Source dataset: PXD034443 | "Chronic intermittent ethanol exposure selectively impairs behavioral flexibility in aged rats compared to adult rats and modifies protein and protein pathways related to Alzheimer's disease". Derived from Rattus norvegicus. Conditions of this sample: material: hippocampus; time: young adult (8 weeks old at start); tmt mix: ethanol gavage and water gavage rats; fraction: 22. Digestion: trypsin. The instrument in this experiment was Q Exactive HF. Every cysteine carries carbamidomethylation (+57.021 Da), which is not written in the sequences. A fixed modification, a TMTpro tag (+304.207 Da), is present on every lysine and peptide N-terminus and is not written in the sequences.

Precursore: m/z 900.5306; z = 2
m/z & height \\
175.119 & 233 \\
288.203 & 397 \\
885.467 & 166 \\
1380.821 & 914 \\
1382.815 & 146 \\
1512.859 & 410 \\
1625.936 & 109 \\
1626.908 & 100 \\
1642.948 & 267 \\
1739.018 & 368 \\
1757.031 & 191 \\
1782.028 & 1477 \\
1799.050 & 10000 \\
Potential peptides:
1. DILLRPELEELR, probability 0.90
Modifications: only the fixed ones
Formula: C74[13C]7H139N19[15N]2O24
Calculated mass: 1799.0477 Da
Precursor mass error: -0.6 ppm
Share of listed intensity explained: 15%
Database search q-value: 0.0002
From protein: NADH-cytochrome b5 reductase 3 (Cyb5r3, P20070)
Location: 215-226
Order not shown by the fragments: I2-R5, P6-E10
What each peak is: [(175.119, "y(1)"), (288.203, "y(2)"), (885.467, "y(7)"), (1380.821, "y(11)"), (1512.859, "b(10)"), (1625.936, "b(11)")]